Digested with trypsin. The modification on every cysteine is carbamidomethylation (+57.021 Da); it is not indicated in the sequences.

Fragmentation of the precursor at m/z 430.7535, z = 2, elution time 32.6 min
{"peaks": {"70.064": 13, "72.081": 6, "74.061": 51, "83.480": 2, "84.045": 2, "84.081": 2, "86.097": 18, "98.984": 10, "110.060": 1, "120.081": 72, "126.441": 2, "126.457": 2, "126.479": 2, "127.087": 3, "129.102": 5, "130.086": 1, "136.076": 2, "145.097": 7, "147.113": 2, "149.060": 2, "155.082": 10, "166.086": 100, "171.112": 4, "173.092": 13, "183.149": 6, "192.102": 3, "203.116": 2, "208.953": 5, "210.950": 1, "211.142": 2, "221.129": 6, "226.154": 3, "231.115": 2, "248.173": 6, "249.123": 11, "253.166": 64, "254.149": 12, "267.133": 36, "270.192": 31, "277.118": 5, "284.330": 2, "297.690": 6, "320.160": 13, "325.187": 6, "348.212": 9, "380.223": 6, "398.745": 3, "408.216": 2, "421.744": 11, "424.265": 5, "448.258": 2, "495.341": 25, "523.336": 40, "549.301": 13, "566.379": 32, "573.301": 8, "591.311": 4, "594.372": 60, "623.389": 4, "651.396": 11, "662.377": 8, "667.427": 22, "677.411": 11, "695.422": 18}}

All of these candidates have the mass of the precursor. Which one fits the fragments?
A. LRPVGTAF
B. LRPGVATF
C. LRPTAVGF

Pick B, LRPGVATF.

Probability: 0.95
Identified fragments: immonium P = 70.06; immonium V = 72.08; immonium T = 74.06; immonium L/I = 86.10; immonium F = 120.08; int. PG-CO = 127.09; int. AT-CO = 145.10; int. PG = 155.08; y1 = 166.09; int. VA = 171.11; int. AT = 173.09; y2-H2O = 249.12; b2-NH3 = 253.17; int. PGV = 254.15; y2 = 267.13; b2 = 270.19; b6++ = 297.69; y3-H2O = 320.16; int. PGVA = 325.19; b7++ = 348.21; prec-H2O++ = 421.74; b4 = 424.27; a5 = 495.34; b5 = 523.34; a6 = 566.38; y6-H2O = 573.30; y6 = 591.31; b6 = 594.37; a7 = 667.43; b7-H2O = 677.41; b7 = 695.42